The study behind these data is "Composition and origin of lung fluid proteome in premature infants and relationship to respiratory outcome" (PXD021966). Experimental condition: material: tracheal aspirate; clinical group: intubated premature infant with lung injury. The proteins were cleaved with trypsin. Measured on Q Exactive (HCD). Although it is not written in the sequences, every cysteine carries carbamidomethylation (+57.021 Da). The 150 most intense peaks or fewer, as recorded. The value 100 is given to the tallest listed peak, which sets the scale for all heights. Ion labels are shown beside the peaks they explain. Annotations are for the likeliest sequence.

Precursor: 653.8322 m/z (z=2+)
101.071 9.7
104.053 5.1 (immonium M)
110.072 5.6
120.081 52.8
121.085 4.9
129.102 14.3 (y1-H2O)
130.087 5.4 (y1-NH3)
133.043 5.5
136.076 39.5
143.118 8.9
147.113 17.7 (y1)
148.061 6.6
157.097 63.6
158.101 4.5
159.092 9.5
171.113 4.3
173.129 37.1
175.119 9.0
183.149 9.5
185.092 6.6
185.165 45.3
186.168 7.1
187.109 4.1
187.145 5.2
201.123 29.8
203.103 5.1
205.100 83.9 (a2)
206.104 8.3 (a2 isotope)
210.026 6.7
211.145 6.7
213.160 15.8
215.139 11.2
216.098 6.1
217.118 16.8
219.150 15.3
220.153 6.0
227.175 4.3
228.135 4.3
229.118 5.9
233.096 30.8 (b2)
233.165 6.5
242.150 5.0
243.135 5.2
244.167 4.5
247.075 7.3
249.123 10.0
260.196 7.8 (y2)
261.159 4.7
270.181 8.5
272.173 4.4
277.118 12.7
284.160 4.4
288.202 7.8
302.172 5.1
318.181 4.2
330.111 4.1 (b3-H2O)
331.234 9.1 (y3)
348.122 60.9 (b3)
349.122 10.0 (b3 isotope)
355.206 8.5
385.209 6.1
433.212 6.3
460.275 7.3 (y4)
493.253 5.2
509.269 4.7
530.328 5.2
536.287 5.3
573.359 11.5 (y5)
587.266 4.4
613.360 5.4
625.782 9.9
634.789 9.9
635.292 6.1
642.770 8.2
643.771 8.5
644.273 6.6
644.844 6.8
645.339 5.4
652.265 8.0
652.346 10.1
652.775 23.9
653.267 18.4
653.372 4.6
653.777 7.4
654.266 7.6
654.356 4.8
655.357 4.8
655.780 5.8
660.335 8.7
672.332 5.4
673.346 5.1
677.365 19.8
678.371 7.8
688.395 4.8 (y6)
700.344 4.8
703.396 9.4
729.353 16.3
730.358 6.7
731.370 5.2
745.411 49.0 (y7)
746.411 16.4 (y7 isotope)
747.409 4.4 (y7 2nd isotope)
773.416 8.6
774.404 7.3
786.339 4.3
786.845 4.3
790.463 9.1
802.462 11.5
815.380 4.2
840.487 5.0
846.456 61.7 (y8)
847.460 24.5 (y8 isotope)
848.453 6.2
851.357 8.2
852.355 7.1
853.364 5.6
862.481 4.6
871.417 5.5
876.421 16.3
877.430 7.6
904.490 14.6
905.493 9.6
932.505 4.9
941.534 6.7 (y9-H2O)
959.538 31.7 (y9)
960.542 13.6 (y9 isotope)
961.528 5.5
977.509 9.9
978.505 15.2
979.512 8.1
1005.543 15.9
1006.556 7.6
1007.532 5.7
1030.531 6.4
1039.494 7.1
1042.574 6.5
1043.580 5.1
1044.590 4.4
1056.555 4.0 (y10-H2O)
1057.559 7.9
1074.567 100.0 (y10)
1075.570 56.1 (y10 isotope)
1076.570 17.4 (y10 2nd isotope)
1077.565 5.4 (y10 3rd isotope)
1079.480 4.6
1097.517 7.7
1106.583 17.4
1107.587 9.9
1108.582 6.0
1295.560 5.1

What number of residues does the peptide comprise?
Number of residues: 12.

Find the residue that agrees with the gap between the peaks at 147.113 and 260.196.
The difference is 113.083, which corresponds to leucine or isoleucine (L/I), residue mass 113.084.

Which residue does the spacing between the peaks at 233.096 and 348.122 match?
The spacing of 115.026 matches aspartate (D), whose residue mass is 115.027.

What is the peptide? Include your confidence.
1. TMDLTGDLEALK (confidence 0.99)